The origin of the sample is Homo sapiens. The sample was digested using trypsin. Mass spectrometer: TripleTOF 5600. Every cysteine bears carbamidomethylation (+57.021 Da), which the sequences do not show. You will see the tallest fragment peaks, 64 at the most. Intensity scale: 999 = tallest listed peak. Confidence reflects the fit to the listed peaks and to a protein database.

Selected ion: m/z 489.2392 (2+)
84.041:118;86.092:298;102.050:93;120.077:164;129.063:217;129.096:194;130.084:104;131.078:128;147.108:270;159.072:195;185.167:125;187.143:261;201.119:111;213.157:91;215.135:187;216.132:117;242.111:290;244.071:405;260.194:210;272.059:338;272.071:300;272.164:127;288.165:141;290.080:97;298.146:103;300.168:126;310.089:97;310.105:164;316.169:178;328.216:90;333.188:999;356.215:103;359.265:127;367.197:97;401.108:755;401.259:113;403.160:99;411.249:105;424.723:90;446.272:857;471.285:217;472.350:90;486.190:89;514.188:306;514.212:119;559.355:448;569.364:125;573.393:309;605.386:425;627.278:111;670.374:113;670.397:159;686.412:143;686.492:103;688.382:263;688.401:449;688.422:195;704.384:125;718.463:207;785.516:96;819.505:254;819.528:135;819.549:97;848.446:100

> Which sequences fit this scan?
ECELLWK
P(correct): 99%

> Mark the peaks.
333.188  y2
446.272  y3
559.355  y4
688.401  y5
848.446  y6
424.723  y6 2+
290.080  b2
130.084  y1-NH3
316.169  y2-NH3
670.397  y5-H2O
272.071  b2-H2O
401.108  b3-H2O
514.188  b4-H2O
627.278  b5-H2O
356.215  int(ELL)
403.160  int(CEL)

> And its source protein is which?
E3 ubiquitin-protein ligase TRIM71 (TRIM71, Q2Q1W2), residues 379 to 385.

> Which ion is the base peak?
What appears at m/z 333.188 is y2, namely the last 2 residues (WK), charge 1+.

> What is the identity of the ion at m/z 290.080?
Peak m/z 290.080 -> b2: the first 2 residues (EC), charge 1+.